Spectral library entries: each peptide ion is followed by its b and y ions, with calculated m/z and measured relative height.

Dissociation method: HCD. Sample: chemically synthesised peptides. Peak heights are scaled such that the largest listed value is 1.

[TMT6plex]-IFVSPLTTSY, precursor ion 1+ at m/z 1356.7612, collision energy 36
269.113	0.04 = y2,
343.254	0.61 = b1,
490.323	1.00 = b2,
589.391	0.55 = b3,
676.423	0.48 = b4,
681.345	0.03 = y6,
773.476	0.02 = b5,
886.560	0.08 = b6,
987.608	0.04 = b7,
1088.655	0.01 = b8

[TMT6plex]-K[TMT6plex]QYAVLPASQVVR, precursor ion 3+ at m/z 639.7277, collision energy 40
175.119	0.29 = y1,
274.187	0.04 = y2,
294.218	0.09 = b1++,
358.247	0.24 = b2++,
373.256	0.03 = y3,
378.722	0.07 = y7++,
439.779	0.51 = b3++,
475.297	1.00 = b4++,
501.314	0.02 = y4,
524.831	0.69 = b5++,
581.373	0.49 = b6++,
587.428	0.06 = b1,
588.346	0.10 = y5,
629.900	0.02 = b7++,
659.383	0.12 = y6,
665.418	0.07 = b8++,
708.934	0.03 = b9++,
715.487	0.02 = b2,
756.436	0.67 = y7,
772.964	0.02 = b10++,
869.520	0.16 = y8,
878.550	0.04 = b3,
949.587	0.10 = b4,
968.589	0.10 = y9,
1039.626	0.09 = y10,
1048.656	0.07 = b5,
1161.740	0.04 = b6,
1202.689	0.05 = y11,
1330.748	0.04 = y12

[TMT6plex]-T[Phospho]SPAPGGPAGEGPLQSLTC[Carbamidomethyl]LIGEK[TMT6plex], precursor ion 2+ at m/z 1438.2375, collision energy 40
376.276	1.00 = y1,
411.184	0.23 = b1,
498.216	0.06 = b2,
505.318	0.15 = y2,
562.340	0.81 = y3,
666.306	0.24 = b4,
675.424	0.25 = y4,
788.508	0.16 = y5,
948.539	0.24 = y6,
1049.586	0.25 = y7,
1105.588	0.20 = y20++,
1162.670	0.09 = y8,
1249.702	0.21 = y9,
1377.761	0.10 = y10,
1587.898	0.07 = y12,
1644.919	0.12 = y13

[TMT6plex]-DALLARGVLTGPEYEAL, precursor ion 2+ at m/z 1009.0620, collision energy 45
132.102	0.26 = y1,
203.139	0.11 = y2,
345.197	1.00 = b1,
416.234	0.73 = b2,
513.319	0.05 = b8++,
529.318	0.75 = b3,
569.861	0.03 = b9++,
620.385	0.04 = b10++,
642.402	0.43 = b4,
648.896	0.08 = b11++,
697.422	0.04 = b12++,
713.440	0.20 = b5,
761.943	0.12 = b13++,
869.541	0.03 = b6,
907.996	0.01 = b15++,
926.562	0.02 = b7,
1025.630	0.02 = b8,
1138.715	0.01 = b9,
1296.784	0.02 = b11,
1522.879	0.01 = b13,
1672.927	0.01 = y16

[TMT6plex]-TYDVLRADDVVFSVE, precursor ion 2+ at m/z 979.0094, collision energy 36
148.060	0.09 = y1,
247.129	0.11 = y2,
331.218	0.09 = b1,
334.161	0.03 = y3,
481.229	0.02 = y4,
494.281	0.04 = b2,
524.803	0.01 = b7++,
582.317	0.30 = b8++,
609.308	0.33 = b3,
639.830	1.00 = b9++,
689.364	0.27 = b10++,
708.377	0.10 = b4,
738.898	0.35 = b11++,
812.433	0.25 = b12++,
821.461	0.08 = b5,
855.949	0.26 = b13++,
905.483	0.04 = b14++,
1163.626	0.02 = b8,
1249.642	0.01 = y11,
1278.653	0.07 = b9,
1348.711	0.05 = y12,
1377.721	0.02 = b10,
1476.790	0.02 = b11

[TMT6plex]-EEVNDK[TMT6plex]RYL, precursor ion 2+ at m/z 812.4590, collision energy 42
295.165	0.02 = y2,
359.213	0.45 = b1,
404.766	0.34 = y4++,
451.266	0.13 = y3,
462.279	0.02 = y5++,
488.255	0.57 = b2,
519.301	0.01 = y6++,
568.835	0.05 = y7++,
587.324	0.25 = b3,
633.356	0.09 = y8++,
665.380	0.11 = b7++,
701.367	0.16 = b4,
746.912	0.04 = b8++,
808.524	1.00 = y4,
816.394	0.76 = b5,
923.551	0.04 = y5,
1037.594	0.06 = y6,
1136.662	0.08 = y7,
1173.652	0.03 = b6,
1265.705	0.08 = y8

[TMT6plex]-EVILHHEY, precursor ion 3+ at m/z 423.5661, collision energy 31
182.081	0.15 = y1,
359.213	0.54 = b1,
411.258	0.05 = b5++,
448.183	0.32 = y3,
458.281	1.00 = b2,
479.787	0.05 = b6++,
544.309	0.06 = b7++,
571.365	0.52 = b3,
585.242	0.18 = y4,
684.449	0.36 = b4,
698.326	0.09 = y5,
811.410	0.02 = y6,
821.508	0.28 = b5